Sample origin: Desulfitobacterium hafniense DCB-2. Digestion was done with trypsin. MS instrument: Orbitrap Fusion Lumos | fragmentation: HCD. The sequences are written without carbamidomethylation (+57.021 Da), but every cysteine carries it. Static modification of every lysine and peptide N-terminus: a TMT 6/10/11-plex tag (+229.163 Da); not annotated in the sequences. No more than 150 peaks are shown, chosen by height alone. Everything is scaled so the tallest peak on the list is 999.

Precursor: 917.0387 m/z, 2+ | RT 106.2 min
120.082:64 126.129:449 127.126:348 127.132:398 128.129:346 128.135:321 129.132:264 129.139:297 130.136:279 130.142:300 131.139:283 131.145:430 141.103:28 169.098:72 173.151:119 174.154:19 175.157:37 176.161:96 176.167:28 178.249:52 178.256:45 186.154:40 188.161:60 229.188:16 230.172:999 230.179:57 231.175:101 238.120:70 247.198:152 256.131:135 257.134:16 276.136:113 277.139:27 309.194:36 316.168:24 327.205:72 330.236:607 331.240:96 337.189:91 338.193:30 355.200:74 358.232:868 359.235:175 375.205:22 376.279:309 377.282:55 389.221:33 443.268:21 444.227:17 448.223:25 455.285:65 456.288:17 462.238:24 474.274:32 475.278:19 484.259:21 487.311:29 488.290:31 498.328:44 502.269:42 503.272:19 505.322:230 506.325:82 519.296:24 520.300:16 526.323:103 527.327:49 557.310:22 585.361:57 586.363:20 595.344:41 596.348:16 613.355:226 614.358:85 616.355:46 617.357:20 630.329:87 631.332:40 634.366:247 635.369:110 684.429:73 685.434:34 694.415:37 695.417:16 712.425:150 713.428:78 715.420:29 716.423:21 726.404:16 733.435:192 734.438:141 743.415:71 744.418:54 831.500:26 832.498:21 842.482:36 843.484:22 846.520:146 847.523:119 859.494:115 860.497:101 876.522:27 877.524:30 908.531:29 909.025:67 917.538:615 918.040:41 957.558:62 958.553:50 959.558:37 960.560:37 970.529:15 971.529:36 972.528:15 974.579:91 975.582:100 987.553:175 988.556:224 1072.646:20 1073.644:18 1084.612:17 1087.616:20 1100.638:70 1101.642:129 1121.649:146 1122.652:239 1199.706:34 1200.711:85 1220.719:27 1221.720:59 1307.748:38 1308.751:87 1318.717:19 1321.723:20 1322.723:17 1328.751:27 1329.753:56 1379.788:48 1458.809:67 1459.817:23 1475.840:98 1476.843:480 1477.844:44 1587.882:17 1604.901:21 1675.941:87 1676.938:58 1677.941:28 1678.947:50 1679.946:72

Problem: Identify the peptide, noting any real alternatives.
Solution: QPASVFQLVEEK - very strong, 99%

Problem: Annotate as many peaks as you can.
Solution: 120.08 (F immonium), 126.13 (reporter), 127.13 (reporter), 127.13 (reporter), 128.13 (reporter), 128.14 (reporter), 129.13 (reporter), 129.14 (reporter), 130.14 (reporter), 130.14 (reporter), 131.14 (reporter), 131.15 (reporter), 141.10 (int. PA-CO), 169.10 (int. PA), 230.17 (whole tag), 231.18 (whole tag M+1), 238.12 (int. PAS-H2O), 256.13 (int. PAS), 257.13 (int. PAS M+1), 276.14 (int. FQ), 277.14 (int. FQ M+1), 330.24 (a(1)), 331.24 (a(1) M+1), 355.20 (int. PASV), 358.23 (b(1)), 359.24 (b(1) M+1), 375.21 (int. VFQ), 376.28 (y(1)), 377.28 (y(1) M+1), 389.22 (int. FQL), 455.29 (b(2)), 456.29 (b(2) M+1), 462.24 (int. SVFQ), 487.31 (y(2)-H2O), 488.29 (y(2)-NH3), 498.33 (a(3)), 502.27 (int. PASVF), 503.27 (int. PASVF M+1), 505.32 (y(2)), 506.33 (y(2) M+1), 526.32 (b(3)), 527.33 (b(3) M+1), 585.36 (a(4)), 586.36 (a(4) M+1), 595.34 (b(4)-H2O), 596.35 (b(4)-H2O M+1), 613.36 (b(4)), 614.36 (b(4) M+1), 616.36 (y(3)-H2O), 617.36 (y(3)-H2O M+1), 630.33 (int. PASVFQ), 631.33 (int. PASVFQ M+1), 634.37 (y(3)), 635.37 (y(3) M+1), 684.43 (a(5)), 685.43 (a(5) M+1), 694.42 (b(5)-H2O), 695.42 (b(5)-H2O M+1), 712.43 (b(5)), 713.43 (b(5) M+1), 715.42 (y(4)-H2O), 716.42 (y(4)-H2O M+1), 733.44 (y(4)), 734.44 (y(4) M+1), 831.50 (a(6)), 832.50 (a(6) M+1), 846.52 (y(5)), 847.52 (y(5) M+1), 859.49 (b(6)), 860.50 (b(6) M+1), 908.53 (parent-NH3++), 957.56 (y(6)-NH3), 958.55 (y(6)-NH3 M+1), 959.56 (a(7)), 960.56 (a(7) M+1), 970.53 (b(7)-NH3), 974.58 (y(6)), 975.58 (y(6) M+1), 987.55 (b(7)), 1072.65 (a(8)), 1073.64 (a(8) M+1), 1100.64 (b(8)), 1121.65 (y(7)), 1199.71 (b(9)), 1220.72 (y(8)), 1307.75 (y(9)), 1328.75 (b(10)), 1458.81 (y(11)-NH3), 1459.82 (y(11)-NH3 M+1), 1475.84 (y(11))

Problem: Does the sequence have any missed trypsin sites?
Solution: There are none.

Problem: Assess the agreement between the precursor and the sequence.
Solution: The mass error is +9.8 ppm, as the calculated m/z is 917.0297.

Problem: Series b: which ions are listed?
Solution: b1, b2, b3, b4, b5, b6, b7, b8, b9 and b10.